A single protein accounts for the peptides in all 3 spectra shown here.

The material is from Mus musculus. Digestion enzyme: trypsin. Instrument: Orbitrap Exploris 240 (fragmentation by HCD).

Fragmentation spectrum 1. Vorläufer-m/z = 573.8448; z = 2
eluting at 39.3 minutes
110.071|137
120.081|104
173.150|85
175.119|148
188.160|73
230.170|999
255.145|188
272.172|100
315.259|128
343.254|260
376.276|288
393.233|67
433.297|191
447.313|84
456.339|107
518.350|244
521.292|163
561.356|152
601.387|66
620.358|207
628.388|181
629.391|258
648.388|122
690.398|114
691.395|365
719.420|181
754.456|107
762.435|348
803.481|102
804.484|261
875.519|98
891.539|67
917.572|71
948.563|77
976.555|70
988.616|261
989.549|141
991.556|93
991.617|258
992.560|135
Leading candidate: (+229.16)-YQVAALPR
Certainty: 99%
Labelled peaks: 175.119 y1, 230.170 tag ion, 255.145 y2-NH3, 272.172 y2, 393.233 b1, 521.292 b2, 620.358 b3, 691.395 b4, 754.456 y7, 762.435 b5, 875.519 b6

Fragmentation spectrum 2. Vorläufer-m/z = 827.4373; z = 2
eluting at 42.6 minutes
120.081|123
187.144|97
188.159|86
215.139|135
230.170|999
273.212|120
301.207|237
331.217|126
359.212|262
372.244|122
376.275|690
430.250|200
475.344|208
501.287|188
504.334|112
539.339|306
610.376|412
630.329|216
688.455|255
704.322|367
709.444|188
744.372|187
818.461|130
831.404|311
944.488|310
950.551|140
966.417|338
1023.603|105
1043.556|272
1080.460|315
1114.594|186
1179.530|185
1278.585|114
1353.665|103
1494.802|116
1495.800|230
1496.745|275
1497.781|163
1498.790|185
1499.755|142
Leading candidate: (+229.16)-AAGC(+57.02)DFN(+0.98)NVVK(+229.16)
Certainty: 98%
Labelled peaks: 120.081 imm(F), 230.170 tag ion, 273.212 a1, 301.207 b1, 372.244 b2, 376.275 y1, 475.344 y2, 688.455 y4, 704.322 b5, 950.551 y6, 966.417 b7, 1080.460 b8, 1179.530 b9, 1353.665 y10

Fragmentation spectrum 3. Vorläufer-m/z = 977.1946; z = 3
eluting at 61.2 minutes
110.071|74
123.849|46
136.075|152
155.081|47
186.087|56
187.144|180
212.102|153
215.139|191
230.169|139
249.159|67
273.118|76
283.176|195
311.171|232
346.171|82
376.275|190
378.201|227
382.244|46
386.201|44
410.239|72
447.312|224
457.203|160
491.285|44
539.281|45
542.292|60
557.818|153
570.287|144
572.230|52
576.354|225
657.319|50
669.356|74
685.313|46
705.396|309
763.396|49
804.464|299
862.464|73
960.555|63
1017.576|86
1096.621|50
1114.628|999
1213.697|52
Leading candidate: TIYISGQVGLDPSSGQLVPGGVVEEAK(+229.16)
Certainty: 99%
Labelled peaks: 136.075 imm(Y), 155.081 internal PG, 186.087 internal GQ, 187.144 a2, 212.102 internal PGG, 215.139 b2, 230.169 tag ion, 273.118 internal SGQ, 311.171 internal VPGG, 376.275 y1, 378.201 b3, 386.201 internal ISGQ, 410.239 internal PGGVV, 447.312 y2, 457.203 internal PSSGQ, 491.285 b4, 539.281 internal PGGVVE, 557.818 y9^2+, 570.287 internal PSSGQL, 576.354 y3, 705.396 y4, 763.396 b7, 804.464 y5, 862.464 b8, 960.555 y7, 1017.576 y8, 1096.621 y9-H2O, 1114.628 y9, 1213.697 y10

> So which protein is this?
2-iminobutanoate/2-iminopropanoate deaminase (Rida, P52760).

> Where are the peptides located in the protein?
TIYISGQVGLDPSSGQLVPGGVVEEAK (30-56), AAGCDFNNVVK (68-78), YQVAALPR (110-117).

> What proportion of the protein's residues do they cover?
Residues covered: 46; residues in the protein: 135; coverage: 34%.